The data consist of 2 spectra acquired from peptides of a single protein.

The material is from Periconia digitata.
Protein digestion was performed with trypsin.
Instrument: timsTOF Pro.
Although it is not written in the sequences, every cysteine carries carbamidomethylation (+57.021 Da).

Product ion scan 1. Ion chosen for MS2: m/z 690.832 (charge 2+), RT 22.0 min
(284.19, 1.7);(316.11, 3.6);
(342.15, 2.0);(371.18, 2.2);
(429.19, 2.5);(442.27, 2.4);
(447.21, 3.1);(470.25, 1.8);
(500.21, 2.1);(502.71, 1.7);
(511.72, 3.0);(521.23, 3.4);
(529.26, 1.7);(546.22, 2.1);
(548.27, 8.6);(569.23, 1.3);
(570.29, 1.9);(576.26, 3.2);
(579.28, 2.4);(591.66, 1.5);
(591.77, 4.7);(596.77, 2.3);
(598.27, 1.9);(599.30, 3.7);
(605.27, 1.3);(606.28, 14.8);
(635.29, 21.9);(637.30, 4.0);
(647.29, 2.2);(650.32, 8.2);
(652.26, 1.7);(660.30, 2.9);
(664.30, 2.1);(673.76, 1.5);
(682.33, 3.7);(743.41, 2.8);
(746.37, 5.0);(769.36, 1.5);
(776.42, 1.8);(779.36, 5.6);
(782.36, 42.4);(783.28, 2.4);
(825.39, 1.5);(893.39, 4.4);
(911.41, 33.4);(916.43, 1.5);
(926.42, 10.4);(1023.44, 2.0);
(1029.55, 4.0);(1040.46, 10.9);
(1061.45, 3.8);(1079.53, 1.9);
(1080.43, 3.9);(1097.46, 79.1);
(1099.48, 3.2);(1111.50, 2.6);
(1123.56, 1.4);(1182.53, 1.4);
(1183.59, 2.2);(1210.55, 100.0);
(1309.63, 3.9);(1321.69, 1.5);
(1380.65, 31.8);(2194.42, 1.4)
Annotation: 284.19 (b3+) | 429.19 (LGEE internal) | 447.21 (y4+) | 511.72 (y9-H2O++) | 548.27 (y5+) | 596.77 (y11-H2O++) | 599.30 (b6+) | 635.29 (y6+) | 682.33 (p-NH3++) | 746.37 (b7+) | 782.36 (y7+) | 893.39 (y8-H2O+) | 911.41 (y8+) | 916.43 (b9-H2O+) | 1023.44 (y9-NH3+) | 1040.46 (y9+) | 1080.43 (y10-NH3+) | 1097.46 (y10+) | 1210.55 (y11+) | 1309.63 (y12+) | 1380.65 (p+)
Assignment: AVLGEEFSTANDK 0.99

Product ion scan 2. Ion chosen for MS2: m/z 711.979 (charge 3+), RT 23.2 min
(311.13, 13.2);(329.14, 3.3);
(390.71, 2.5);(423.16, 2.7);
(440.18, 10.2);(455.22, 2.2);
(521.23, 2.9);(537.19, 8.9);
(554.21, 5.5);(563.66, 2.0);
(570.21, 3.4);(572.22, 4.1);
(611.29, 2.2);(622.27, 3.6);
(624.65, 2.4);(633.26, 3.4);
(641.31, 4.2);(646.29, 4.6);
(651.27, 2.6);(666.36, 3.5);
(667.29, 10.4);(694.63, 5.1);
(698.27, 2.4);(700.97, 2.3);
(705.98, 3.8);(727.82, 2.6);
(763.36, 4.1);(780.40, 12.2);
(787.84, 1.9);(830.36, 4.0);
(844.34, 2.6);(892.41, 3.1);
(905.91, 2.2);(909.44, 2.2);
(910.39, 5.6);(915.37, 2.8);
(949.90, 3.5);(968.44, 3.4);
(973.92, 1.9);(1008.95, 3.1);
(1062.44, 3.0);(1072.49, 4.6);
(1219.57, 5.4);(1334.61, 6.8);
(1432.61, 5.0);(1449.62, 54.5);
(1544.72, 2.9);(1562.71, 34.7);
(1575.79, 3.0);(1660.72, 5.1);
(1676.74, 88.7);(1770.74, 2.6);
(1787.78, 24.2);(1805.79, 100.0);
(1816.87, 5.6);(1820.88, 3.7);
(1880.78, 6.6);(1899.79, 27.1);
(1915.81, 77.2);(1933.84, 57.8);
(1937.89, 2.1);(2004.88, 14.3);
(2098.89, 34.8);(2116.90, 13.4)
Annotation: 311.13 (b3-H2O+) | 329.14 (b3+) | 390.71 (y6++) | 440.18 (b4-H2O+) | 455.22 (y7++) | 554.21 (b5-H2O+) | 572.22 (b5+) | 666.36 (y5+) | 667.29 (b6-H2O+) | 705.98 (p-H2O+++) | 763.36 (y6-NH3+) | 780.40 (y6+) | 830.36 (y13-NH3++) | 892.41 (y7-NH3+) | 909.44 (y7+) | 915.37 (b8+) | 1062.44 (b9+) | 1072.49 (y8+) | 1219.57 (y9+) | 1334.61 (y10+) | 1432.61 (y11-NH3+) | 1449.62 (y11+) | 1544.72 (y12-H2O+) | 1562.71 (y12+) | 1676.74 (y13+) | 1787.78 (y14-H2O+) | 1805.79 (y14+) | 1915.81 (y15-H2O+) | 1933.84 (y15+) | 2004.88 (y16+)
Assignment: EAQENIDDFYENYNNKK 0.99

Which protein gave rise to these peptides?
Clathrin light chain (PDIGIT_LOCUS14218, A0A9W4XUE6).

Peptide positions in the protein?
AVLGEEFSTANDK (41-53), EAQENIDDFYENYNNKK (160-176).

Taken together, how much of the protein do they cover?
Residue count: 30 covered of 249 total (12%).